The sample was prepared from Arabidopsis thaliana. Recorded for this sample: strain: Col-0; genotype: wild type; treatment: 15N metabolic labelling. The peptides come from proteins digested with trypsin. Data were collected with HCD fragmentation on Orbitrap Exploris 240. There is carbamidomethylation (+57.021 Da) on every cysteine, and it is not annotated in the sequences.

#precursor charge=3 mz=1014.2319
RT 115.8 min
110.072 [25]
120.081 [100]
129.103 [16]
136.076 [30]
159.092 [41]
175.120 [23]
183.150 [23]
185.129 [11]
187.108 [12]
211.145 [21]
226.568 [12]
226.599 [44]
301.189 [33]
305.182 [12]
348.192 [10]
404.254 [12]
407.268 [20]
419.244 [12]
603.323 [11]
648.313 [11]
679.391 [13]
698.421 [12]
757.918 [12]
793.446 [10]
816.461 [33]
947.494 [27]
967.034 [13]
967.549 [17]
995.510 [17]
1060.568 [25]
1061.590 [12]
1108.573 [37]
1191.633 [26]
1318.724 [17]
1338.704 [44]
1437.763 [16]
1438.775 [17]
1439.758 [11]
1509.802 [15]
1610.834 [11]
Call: FYSLHTFVLPLLTAVFMLMHFLMIR
Assignment confidence: 90%
Next best: none found
PTMs: none | Calculated monoisotopic mass: 3039.6305 Da | Error: +14.3 ppm | Bond coverage: 14 of 24 | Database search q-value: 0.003 | Species: Arabidopsis thaliana
Peak assignments: imm H = 110.072, imm F = 120.081, imm Y = 136.076, y1 = 175.120, int(LP-CO) = 183.150, int(LP) = 211.145, int(TFV) = 348.192, y3 = 419.244, b10(2+) = 603.323, b5 = 648.313, y5 = 679.391, b13-H2O(2+) = 757.918, b14-H2O(2+) = 793.446, y6 = 816.461, y7 = 947.494, y16(2+) = 967.034, b8 = 995.510, y8 = 1060.568, b9 = 1108.573, y9 = 1191.633, b11 = 1318.724, y10 = 1338.704, y11 = 1437.763, y24-NH3(2+) = 1438.775